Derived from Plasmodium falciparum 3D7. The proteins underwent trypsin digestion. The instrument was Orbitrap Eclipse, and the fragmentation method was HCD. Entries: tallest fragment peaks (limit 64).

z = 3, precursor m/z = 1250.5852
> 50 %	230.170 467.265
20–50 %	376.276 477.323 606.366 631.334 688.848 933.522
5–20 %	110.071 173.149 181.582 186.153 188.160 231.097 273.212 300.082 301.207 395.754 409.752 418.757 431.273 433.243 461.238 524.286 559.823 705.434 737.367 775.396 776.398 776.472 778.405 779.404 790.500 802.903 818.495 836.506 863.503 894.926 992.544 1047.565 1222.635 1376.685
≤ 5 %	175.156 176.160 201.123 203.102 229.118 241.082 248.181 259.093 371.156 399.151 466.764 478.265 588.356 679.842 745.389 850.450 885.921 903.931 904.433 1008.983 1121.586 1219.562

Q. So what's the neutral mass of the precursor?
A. 3748.734 Da, calculated as (m/z − 1.00728) × 3.

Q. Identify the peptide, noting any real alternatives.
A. {"(tmt)-AC(cam)K(tmt)NNVDDLDS(ph)DVEEADVTEESAVETK(tmt)": "95%"}

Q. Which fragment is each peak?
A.
- 230.170: whole tag
- 273.212: a1
- 301.207: b1
- 376.276: y1
- 409.752: b3++
- 433.243: a2
- 461.238: b2
- 477.323: y2
- 588.356: y3-H2O
- 606.366: y3
- 679.842: b8-NH3++
- 705.434: y4
- 745.389: y12-H2O++
- 776.472: y5
- 790.500: a3
- 818.495: b3
- 863.503: y6
- 992.544: y7
- 1121.586: y8
- 1222.635: y9

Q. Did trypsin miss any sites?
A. 1 missed: after K3.

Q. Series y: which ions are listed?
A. y1, y2, y3, y4, y5, y6, y7, y8 and y9.

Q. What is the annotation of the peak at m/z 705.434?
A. m/z 705.434 represents y4, namely the last 4 residues (VETK), charge 1+.